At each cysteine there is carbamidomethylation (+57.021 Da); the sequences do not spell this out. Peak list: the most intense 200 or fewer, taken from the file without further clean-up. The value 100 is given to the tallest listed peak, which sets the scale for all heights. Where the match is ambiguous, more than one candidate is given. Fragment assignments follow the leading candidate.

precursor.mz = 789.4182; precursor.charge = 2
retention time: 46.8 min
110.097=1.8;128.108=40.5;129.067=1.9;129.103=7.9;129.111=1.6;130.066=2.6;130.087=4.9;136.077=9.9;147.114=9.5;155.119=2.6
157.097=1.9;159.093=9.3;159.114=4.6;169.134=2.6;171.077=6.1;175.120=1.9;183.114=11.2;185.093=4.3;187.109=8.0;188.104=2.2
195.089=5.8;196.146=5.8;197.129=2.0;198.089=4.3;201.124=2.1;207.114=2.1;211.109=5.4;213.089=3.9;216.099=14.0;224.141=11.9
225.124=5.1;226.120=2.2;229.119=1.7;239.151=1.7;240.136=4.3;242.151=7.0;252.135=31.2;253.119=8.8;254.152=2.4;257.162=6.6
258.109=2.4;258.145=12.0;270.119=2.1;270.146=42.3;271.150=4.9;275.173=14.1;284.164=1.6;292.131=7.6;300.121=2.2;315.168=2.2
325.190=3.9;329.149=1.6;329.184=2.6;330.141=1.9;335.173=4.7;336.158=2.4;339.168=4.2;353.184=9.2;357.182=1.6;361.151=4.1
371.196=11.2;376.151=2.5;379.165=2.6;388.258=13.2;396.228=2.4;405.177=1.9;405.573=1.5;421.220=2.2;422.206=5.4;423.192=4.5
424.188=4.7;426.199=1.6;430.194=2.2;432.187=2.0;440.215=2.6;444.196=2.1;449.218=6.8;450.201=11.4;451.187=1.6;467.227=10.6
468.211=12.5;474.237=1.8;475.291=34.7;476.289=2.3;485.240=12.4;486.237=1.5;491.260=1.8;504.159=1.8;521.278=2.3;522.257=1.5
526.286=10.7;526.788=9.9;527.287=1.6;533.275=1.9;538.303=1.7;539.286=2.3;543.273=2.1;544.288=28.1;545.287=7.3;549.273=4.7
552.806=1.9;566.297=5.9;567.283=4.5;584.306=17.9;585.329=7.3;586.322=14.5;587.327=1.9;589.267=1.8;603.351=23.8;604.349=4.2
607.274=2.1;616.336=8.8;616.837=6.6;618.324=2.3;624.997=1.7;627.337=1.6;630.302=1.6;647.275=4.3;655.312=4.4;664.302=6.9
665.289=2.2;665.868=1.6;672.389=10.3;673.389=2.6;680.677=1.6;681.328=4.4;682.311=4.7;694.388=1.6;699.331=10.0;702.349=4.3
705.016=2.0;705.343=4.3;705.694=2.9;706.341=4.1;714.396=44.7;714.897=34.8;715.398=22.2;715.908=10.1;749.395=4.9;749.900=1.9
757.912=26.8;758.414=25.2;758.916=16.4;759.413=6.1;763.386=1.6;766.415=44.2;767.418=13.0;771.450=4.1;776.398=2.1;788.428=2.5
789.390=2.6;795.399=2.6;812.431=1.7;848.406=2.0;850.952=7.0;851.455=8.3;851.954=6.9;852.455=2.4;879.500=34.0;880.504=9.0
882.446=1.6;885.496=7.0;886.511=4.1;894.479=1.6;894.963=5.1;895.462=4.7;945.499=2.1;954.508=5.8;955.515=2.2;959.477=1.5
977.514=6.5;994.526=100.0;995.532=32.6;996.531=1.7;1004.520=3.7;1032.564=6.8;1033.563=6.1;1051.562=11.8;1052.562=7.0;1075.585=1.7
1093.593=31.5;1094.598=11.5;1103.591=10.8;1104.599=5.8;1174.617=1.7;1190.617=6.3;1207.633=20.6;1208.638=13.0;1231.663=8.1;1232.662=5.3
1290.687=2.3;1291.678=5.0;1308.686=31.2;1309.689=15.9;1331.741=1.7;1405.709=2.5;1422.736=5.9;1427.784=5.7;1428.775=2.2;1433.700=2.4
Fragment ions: [(128.108, "a1"), (129.103, "y1-18"), (129.111, "a1+i"), (130.087, "y1-17"), (136.077, "Imm-Y"), (147.114, "y1"), (183.114, "internal-SL-18"), (188.104, "internal-NT-28"), (198.089, "internal-NT-18"), (201.124, "internal-SL"), (216.099, "internal-NT"), (229.119, "internal-DL"), (242.151, "a2"), (252.135, "b2-18"), (253.119, "b2-17"), (257.162, "y2-18"), (258.145, "y2-17"), (270.146, "b2"), (271.150, "b2+i"), (275.173, "y2"), (292.131, "internal-YQ"), (315.168, "internal-TNV"), (329.149, "internal-NVD"), (329.184, "internal-QSL"), (330.141, "internal-NTN"), (353.184, "b3-18"), (361.151, "internal-YQS-18"), (371.196, "b3"), (379.165, "internal-YQS"), (388.258, "y3"), (430.194, "internal-TNVD"), (467.227, "b4-18"), (468.211, "b4-17"), (475.291, "y4"), (485.240, "b4"), (566.297, "b5-18"), (567.283, "b5-17"), (584.306, "b5"), (586.322, "y5-17"), (587.327, "y5-17+i"), (603.351, "y5"), (604.349, "y5+i"), (681.328, "b6-18"), (682.311, "b6-17"), (699.331, "b6"), (749.395, "y6-17"), (766.415, "y6"), (767.418, "y6+i"), (795.399, "b7-17"), (879.500, "y7"), (880.504, "y7+i"), (994.526, "y8"), (995.532, "y8+i"), (996.531, "y8+2i"), (1075.585, "y9-18"), (1093.593, "y9"), (1094.598, "y9+i"), (1190.617, "y10-17"), (1207.633, "y10"), (1208.638, "y10+i"), (1290.687, "y11-18"), (1308.686, "y11"), (1309.689, "y11+i"), (1405.709, "y12-17"), (1422.736, "y12")]
Interpretation: (ac)-LNTNVDLYQSLQK (confident)
Modifications: acetylation on the N-terminus | Formula: C69H112N18O24 | Precursor mass error: +7.7 ppm | Matched intensity: 54% | Organism: Homo sapiens | Neutral mass: 1576.822 Da | Residues whose order the peaks leave open: none

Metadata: Taxonomy: Homo sapiens. enzyme=trypsin. Fragmentation used: HCD.